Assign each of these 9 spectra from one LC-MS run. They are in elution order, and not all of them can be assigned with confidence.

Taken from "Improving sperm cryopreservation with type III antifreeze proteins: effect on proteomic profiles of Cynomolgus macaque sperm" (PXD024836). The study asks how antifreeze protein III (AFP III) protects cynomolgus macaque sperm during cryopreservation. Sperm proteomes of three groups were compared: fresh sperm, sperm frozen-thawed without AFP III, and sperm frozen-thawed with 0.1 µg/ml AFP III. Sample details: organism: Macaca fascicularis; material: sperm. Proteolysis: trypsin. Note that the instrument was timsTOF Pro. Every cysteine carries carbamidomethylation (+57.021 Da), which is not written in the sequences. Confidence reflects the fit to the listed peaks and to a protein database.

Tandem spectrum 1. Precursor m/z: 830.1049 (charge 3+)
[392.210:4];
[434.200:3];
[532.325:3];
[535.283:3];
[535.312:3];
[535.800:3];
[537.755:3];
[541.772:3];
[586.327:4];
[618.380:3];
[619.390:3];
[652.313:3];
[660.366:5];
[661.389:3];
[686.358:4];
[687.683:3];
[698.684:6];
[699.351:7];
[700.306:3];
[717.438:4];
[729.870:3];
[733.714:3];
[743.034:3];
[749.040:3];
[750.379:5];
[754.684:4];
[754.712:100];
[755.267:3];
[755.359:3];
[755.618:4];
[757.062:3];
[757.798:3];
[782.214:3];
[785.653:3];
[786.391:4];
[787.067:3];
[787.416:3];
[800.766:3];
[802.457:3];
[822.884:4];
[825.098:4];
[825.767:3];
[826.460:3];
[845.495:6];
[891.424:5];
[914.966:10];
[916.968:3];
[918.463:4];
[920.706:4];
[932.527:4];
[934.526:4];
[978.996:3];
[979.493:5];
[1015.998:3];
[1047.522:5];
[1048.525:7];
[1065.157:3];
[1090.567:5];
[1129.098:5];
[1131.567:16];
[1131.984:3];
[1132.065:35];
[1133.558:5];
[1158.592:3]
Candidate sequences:
1. LIPAHQAADLSSNTHSQVLLTGSK - 0.99
Error: -6.1 ppm
Annotation: 392.210 (y(4)+) | 618.380 (y(6)+) | 717.438 (y(7)+) | 845.495 (y(8)+) | 932.527 (y(9)+) | 535.312 (y(10)++) | 686.358 (y(13)++) | 729.870 (y(14)++) | 914.966 (y(18)++) | 978.996 (y(19)++) | 1047.522 (y(20)++) | 1131.567 (y(22)++) | 754.712 (y(22)+++) | 532.325 (b(5)+) | 660.366 (b(6)+) | 802.457 (b(8)+) | 1090.567 (b(21)-H2O++) | 979.493 (y(19)++ M+1) | 1132.065 (y(22)++ M+1)

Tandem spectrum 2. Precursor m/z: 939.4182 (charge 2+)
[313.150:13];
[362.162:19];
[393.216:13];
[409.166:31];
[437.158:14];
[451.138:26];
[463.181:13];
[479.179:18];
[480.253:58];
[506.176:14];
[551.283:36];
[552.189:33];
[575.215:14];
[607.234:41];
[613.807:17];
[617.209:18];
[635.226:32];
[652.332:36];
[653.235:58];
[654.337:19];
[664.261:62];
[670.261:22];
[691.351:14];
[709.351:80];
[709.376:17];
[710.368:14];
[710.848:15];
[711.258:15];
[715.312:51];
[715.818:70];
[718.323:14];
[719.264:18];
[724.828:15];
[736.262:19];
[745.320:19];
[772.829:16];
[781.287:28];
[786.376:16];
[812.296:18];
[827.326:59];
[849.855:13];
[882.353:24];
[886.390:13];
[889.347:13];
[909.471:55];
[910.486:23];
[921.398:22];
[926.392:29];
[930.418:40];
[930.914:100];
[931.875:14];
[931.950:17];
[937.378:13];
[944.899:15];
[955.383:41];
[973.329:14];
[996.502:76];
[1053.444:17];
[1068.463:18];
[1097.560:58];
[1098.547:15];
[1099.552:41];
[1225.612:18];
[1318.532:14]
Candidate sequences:
1. GSYEDTQTSSLGTASAFR - 0.99
Error: -11.7 ppm
Annotation: 393.216 (y(3)+) | 480.253 (y(4)+) | 551.283 (y(5)+) | 652.332 (y(6)+) | 709.351 (y(7)+) | 909.471 (y(9)+) | 996.502 (y(10)+) | 1097.560 (y(11)+) | 1225.612 (y(12)+) | 437.158 (b(4)+) | 552.189 (b(5)+) | 653.235 (b(6)+) | 781.287 (b(7)+) | 882.353 (b(8)+) | 691.351 (y(7)-H2O+) | 635.226 (b(6)-H2O+) | 409.166 (a(4)+) | 930.418 (prec-H2O++) | 930.914 (prec-NH3++)
Likely co-fragmented peptide: YGDDPYTLQYGQCGDK, 2+, precursor 940.38. Ions: 711.258 (b(6)+) | 827.326 (y(7)+) | 955.383 (y(8)+) | 1053.444 (b(9)+) | 1068.463 (y(9)+)

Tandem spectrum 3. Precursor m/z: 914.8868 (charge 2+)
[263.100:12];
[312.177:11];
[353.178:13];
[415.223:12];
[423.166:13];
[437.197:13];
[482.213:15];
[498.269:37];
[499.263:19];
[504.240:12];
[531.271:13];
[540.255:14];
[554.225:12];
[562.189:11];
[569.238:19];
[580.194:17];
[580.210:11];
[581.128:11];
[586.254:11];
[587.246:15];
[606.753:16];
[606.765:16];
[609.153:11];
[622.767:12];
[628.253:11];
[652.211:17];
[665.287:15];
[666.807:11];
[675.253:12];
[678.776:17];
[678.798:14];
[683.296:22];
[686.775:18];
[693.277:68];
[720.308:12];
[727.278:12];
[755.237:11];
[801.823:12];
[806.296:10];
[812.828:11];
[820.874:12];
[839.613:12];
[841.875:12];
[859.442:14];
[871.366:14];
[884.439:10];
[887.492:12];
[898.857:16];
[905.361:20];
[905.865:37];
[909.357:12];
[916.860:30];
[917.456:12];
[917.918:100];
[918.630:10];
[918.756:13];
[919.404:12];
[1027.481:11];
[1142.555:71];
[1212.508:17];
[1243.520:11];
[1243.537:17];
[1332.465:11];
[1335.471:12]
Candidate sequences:
1. [Gln->pyro-Glu]-QQFQAPVCGFPCNHR - 0.90
Error: -18.7 ppm
Annotation: 312.177 (y(2)+) | 683.296 (y(5)+) | 586.254 (b(5)+) | 1243.537 (b(11)+) | 569.238 (b(5)-NH3+)

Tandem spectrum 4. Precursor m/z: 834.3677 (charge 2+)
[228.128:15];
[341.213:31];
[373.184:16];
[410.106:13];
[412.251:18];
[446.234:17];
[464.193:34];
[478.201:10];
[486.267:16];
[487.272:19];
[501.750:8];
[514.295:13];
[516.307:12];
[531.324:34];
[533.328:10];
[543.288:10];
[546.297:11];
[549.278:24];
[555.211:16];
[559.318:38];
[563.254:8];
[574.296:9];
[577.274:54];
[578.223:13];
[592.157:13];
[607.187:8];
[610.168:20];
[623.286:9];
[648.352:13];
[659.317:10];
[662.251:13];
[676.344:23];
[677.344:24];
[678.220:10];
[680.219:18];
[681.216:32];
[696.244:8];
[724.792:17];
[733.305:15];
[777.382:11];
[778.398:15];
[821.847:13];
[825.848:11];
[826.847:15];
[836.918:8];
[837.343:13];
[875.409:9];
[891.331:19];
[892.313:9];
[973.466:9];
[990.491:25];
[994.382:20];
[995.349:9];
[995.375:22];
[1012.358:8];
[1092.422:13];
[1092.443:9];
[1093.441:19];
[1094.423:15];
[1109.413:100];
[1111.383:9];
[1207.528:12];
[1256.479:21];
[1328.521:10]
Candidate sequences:
1. LNIAFPSDEDMCQK - 0.90
Error: -7.3 ppm
Annotation: 1012.358 (y(8)+) | 1109.413 (y(9)+) | 555.211 (y(9)++) | 1256.479 (y(10)+) | 341.213 (b(3)+) | 412.251 (b(4)+) | 559.318 (b(5)+) | 531.324 (a(5)+) | 825.848 (prec-NH3++) | 446.234 (internal-NIAF)

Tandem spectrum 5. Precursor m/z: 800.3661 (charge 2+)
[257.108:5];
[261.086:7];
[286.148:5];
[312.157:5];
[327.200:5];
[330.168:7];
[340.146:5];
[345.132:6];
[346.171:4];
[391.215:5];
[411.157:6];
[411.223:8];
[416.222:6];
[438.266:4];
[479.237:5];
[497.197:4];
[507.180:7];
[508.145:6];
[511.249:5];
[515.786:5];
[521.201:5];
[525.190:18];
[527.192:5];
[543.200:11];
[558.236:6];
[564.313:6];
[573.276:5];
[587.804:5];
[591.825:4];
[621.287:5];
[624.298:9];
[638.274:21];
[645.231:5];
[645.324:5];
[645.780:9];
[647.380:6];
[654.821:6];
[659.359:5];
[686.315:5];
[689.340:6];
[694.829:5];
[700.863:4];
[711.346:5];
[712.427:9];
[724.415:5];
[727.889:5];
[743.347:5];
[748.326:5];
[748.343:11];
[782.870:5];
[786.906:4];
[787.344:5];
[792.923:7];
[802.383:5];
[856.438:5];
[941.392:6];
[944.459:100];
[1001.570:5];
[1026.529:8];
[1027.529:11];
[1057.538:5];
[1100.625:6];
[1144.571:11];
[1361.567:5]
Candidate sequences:
1. EYYSIPVMEFHGK - 0.90
Error: -16.4 ppm
Annotation: 748.343 (y(6)+) | 944.459 (y(8)+) | 1057.538 (y(9)+) | 1144.571 (y(10)+) | 543.200 (b(4)+) | 645.324 (y(11)-H2O++) | 525.190 (b(4)-H2O+) | 638.274 (b(5)-H2O+)

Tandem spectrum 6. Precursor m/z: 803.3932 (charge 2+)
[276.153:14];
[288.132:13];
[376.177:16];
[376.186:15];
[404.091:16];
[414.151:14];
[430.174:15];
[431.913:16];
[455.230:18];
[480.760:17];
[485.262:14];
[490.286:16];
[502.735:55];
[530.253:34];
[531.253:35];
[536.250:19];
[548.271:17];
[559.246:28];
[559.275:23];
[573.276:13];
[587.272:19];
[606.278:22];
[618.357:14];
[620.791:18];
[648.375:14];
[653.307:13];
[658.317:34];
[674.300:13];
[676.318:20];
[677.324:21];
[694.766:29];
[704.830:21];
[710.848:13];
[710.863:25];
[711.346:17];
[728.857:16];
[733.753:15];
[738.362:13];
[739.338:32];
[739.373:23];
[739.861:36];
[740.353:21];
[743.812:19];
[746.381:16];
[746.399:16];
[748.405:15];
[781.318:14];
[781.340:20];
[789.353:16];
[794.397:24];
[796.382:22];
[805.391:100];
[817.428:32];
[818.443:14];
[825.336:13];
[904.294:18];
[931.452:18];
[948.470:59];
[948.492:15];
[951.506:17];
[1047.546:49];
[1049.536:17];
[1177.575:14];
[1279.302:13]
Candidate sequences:
1. AGGPFEVMAQQTLEK - 0.99
Error: -9.3 ppm
Annotation: 276.153 (y(2)+) | 490.286 (y(4)+) | 618.357 (y(5)+) | 746.399 (y(6)+) | 817.428 (y(7)+) | 948.492 (y(8)+) | 1047.546 (y(9)+) | 710.863 (y(12)++) | 739.373 (y(13)++) | 559.246 (b(6)+) | 658.317 (b(7)+) | 789.353 (b(8)+) | 931.452 (y(8)-NH3+) | 531.253 (a(6)+) | 794.397 (prec-H2O++) | 376.186 (internal-FEV)

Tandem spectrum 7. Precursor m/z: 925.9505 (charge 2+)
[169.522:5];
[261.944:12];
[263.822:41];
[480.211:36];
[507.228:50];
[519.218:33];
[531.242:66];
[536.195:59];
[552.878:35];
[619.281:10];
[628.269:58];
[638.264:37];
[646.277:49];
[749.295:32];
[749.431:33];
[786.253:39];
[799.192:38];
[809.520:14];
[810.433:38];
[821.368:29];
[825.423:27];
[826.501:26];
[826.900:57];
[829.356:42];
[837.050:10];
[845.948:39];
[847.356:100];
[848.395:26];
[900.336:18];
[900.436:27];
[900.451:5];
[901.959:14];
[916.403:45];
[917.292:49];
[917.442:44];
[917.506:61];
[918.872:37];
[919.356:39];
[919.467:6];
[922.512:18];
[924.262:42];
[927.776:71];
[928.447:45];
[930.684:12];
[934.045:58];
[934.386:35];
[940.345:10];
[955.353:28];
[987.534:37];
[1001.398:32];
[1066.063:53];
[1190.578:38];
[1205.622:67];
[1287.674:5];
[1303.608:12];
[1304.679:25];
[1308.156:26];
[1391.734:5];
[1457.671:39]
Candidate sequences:
1. CELGSVNSSPATVINFR - 0.90
Error: -6.9 ppm
Annotation: 749.431 (y(6)+) | 917.506 (y(8)+) | 1205.622 (y(11)+) | 1304.679 (y(12)+) | 1391.734 (y(13)+) | 845.948 (y(16)++) | 646.277 (b(6)+) | 847.356 (b(8)+) | 934.386 (b(9)+) | 987.534 (y(9)-NH3+) | 1287.674 (y(12)-NH3+) | 628.269 (b(6)-H2O+) | 829.356 (b(8)-H2O+) | 917.442 (prec-NH3++)

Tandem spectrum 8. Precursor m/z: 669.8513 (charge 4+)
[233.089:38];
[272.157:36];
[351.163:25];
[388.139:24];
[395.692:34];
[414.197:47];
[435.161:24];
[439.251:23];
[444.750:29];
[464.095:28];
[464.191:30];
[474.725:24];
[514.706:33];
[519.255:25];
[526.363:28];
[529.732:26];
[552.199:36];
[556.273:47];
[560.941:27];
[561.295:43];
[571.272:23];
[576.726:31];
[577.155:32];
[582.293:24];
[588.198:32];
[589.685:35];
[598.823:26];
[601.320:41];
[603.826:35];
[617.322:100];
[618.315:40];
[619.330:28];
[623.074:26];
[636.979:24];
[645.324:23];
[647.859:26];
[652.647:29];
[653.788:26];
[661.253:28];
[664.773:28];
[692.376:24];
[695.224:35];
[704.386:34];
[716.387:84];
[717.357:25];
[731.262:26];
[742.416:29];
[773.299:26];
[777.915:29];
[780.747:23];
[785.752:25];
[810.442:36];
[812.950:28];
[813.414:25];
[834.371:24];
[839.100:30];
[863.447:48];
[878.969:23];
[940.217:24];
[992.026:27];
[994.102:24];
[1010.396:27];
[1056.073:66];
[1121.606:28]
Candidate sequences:
1. YSALMELLTTHQKPSIFVGPTGTGK - 0.90
Error: -8.7 ppm
Annotation: 617.322 (y(7)+) | 716.387 (y(8)+) | 863.447 (y(9)+) | 1056.073 (y(20)++) | 704.386 (y(20)+++) | 1121.606 (y(21)++) | 785.752 (y(22)+++) | 233.089 (b(2)-H2O+) | 272.157 (internal-SAL) | 414.197 (internal-PTGTG)

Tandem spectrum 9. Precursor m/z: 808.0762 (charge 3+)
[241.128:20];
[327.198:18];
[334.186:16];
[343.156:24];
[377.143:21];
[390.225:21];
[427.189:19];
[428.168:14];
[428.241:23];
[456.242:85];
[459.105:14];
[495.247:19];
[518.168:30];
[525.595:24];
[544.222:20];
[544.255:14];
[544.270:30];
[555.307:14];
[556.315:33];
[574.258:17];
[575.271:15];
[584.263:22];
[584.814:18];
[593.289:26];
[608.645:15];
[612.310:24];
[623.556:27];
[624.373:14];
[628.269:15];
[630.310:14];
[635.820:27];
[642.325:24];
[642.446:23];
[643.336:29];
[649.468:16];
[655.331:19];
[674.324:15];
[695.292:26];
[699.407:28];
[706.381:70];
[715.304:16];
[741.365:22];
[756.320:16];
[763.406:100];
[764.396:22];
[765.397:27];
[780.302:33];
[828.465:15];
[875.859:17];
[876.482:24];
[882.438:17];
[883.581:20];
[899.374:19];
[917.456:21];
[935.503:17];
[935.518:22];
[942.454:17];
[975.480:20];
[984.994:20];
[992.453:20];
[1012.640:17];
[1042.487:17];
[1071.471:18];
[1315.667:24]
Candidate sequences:
1. DLQVVSSNVGVEDFGLGLLM[Oxidation]ASR - 0.60
2. something else - 0.40
Annotation: 706.381 (y(6)+) | 763.406 (y(7)+) | 876.482 (y(8)+) | 456.242 (b(4)+) | 555.307 (b(5)+) | 699.407 (y(7)-CH4SO+) | 882.438 (y(17)-NH3++) | 975.480 (y(19)-NH3++) | 327.198 (internal-QVV)